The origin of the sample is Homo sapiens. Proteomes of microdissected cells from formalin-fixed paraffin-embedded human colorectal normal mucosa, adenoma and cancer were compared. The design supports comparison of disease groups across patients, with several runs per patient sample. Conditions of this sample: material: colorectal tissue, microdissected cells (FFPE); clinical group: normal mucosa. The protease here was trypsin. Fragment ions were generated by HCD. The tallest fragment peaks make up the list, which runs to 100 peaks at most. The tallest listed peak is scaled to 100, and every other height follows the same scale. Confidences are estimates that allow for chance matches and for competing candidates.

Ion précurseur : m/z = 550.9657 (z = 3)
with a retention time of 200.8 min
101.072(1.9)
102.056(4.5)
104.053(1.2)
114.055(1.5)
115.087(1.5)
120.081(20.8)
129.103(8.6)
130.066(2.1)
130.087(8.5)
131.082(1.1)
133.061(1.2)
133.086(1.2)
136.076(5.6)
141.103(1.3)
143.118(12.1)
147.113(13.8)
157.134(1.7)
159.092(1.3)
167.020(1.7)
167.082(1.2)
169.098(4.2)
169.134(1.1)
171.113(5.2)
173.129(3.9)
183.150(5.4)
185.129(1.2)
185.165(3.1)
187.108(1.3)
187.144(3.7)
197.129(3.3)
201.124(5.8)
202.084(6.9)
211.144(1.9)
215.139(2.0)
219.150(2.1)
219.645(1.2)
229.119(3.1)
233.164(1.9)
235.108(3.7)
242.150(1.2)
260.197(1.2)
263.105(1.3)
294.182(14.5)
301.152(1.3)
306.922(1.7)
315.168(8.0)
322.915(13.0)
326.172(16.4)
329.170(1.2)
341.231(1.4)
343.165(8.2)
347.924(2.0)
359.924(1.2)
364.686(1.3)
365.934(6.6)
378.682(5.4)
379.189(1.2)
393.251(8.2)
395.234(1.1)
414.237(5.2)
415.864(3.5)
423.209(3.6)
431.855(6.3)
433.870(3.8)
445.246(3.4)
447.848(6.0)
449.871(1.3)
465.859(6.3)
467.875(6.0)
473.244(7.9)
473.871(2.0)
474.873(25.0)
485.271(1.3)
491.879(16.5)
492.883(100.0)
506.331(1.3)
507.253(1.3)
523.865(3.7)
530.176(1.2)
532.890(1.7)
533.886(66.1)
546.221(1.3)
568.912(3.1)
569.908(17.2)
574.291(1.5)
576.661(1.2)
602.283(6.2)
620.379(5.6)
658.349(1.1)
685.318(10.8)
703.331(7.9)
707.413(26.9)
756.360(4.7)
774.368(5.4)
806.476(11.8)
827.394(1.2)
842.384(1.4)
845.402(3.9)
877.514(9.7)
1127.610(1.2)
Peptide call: PLDFETAAVSNIVFK
Certainty: 0.99
Elemental formula: C77H119N17O23
Precursor error: +5.3 ppm
Share of listed intensity explained: 36%
Bonds covered: 13 of 14
Organism: Homo sapiens
Measured neutral mass: 1649.875 Da
Order taken from the database: P1-L2
Peaks accounted for: 147.11 -> y1; 294.18 -> y2; 393.25 -> y3; 197.13 -> y3++; 506.33 -> y4; 620.38 -> y5; 707.41 -> y6; 806.48 -> y7; 877.51 -> y8; 211.14 -> b2; 326.17 -> b3; 473.24 -> b4; 602.28 -> b5; 703.33 -> b6; 774.37 -> b7; 845.40 -> b8; 129.10 -> y1-H2O; 130.09 -> y1-NH3; 395.23 -> y7-NH3++; 685.32 -> b6-H2O; 756.36 -> b7-H2O; 827.39 -> b8-H2O; 183.15 -> a2; 445.25 -> a4; 574.29 -> a5; 242.15 -> internal AAV; 301.15 -> internal VSN; 315.17 -> internal SNI; 414.24 -> internal VSNI; 102.06 -> E immonium; 120.08 -> F immonium